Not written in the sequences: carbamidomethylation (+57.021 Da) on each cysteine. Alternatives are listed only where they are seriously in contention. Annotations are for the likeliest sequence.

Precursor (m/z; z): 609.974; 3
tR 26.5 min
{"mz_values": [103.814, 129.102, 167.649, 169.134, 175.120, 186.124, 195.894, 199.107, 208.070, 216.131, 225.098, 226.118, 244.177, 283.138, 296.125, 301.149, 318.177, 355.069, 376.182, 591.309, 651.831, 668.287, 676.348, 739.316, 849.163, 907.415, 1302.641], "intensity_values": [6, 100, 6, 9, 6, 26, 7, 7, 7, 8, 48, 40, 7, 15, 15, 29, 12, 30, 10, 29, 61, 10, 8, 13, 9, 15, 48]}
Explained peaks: y11(2+) = 651.831, y11 = 1302.641, y5 = 591.309, b3 = 301.149, b2 = 186.124, b3-H2O = 283.138, y1 = 175.120
ID: GKDPQPVEEEKSISER
Estimated probability: 90%
Mods: none
Intensity explained: 37%
Bonds covered: 5 of 15
Protein: Small integral membrane protein 12 (SMIM12, Q96EX1)
Neutral mass: 1826.900 Da
Order taken from the database: G1-K2, P4-Q5, P6-K11, S12-E15

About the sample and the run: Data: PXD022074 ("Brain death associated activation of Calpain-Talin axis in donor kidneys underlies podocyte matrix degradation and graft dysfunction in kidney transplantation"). Organism of origin: Homo sapiens. Experimental condition: run type: fraction series; material: kidney cortex biopsy, pooled; fraction: gel slice 23. The proteins were cleaved with trypsin. The data come from Q Exactive HF.